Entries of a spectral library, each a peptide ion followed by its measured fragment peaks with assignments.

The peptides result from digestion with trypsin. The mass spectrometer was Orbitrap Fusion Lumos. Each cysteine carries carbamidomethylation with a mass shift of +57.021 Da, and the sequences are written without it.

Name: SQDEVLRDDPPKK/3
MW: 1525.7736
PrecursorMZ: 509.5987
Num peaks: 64
105.066 18
129.102 8 y1-H2O
130.086 5 y1-NH3
141.102 8
147.113 8 y1
157.133 1
164.034 2
167.118 2 int PP-CO
169.097 3
181.061 11
188.102 1 a2
195.113 2 int PP
198.087 2 b2-H2O
199.071 3 b2-NH3
216.097 15 b2
226.154 9 int PK
235.160 3 y4^2
245.076 3 int DE
275.208 3 y2
295.104 2
297.155 1
314.098 2 b3-NH3
323.207 8 int PPK
331.123 2 b3
339.091 2
341.218 10
364.125 1
372.260 9 y3
375.129 2
387.160 3 int RDD
392.119 2
410.132 1
430.229 3
438.160 7
451.302 7 y4-H2O
463.190 3
469.312 100 y4
474.585 2
481.202 5
500.246 8 int LRDD
598.833 3 y10^2
599.316 10
613.331 1
710.346 3
728.356 19
771.396 3
825.375 2
826.365 2
833.403 2
843.383 78
940.436 4
953.428 4
954.415 30
968.549 4 y8
971.441 4
994.418 5
1023.439 3
1041.446 3 b9-NH3
1058.475 3 b9
1067.617 4 y9
1311.688 31 y11
1422.718 11 y12-NH3
1422.731 3
1462.720 8
Est. probability: 0.99

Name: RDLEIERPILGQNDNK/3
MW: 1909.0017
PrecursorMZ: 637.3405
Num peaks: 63
129.102 18 y1-H2O
130.086 4 y1-NH3
147.113 7 y1
157.108 1
175.118 1
209.091 3
213.085 1
226.118 5
230.077 1 int ND
244.129 4 y2-NH3
261.155 14 y2
272.134 3 b2
323.135 2
514.261 4 b4
619.308 5
625.991 3
627.346 3 b5
675.305 2 y6
688.381 1
702.886 1
738.377 2 b6-H2O
756.391 5 b6
759.409 2 b13-NH3^2
788.388 1 y7
789.437 3
816.425 1 b14-H2O^2
846.399 2
846.955 2
870.461 1
873.948 3 b15-NH3^2
877.449 1 y15^2
882.455 7 b15^2
884.493 2 a7
892.448 2
895.463 5 b7-NH3
912.490 10 b7
998.526 4 y9
1094.634 5 a9
1122.626 8 b9
1207.712 9 a10
1235.708 13 b10
1292.728 14 b11
1309.752 3
1392.794 9 a12
1396.754 1 y12
1420.789 19 b12
1437.818 3
1489.807 2
1506.845 6 a13
1534.831 16 b13
1551.858 4
1560.855 1
1578.883 5
1632.832 15 b14-NH3
1649.857 85 b14
1666.882 5
1718.880 1
1735.915 2
1747.869 11
1764.890 42
1781.912 7
1892.982 26
1910.004 100 p
Est. probability: 0.99

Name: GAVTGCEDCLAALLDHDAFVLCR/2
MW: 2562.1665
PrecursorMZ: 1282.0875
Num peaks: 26
114.564 7
138.651 9
170.158 10
175.119 20 y1
228.134 15 b3
262.967 9
335.154 11 y2
382.654 10
405.106 10 int CED
448.157 13
448.233 14 y3
530.442 11
616.340 13
765.406 74 y6
880.417 14
1017.490 100 y8
1083.268 10
1118.011 12 y19^2
1132.520 38 y9
1133.501 11
1245.598 46 y10
1358.688 45 y11
1429.723 48 y12
1500.768 22 y13
1526.742 32
1933.000 71
Est. probability: 0.99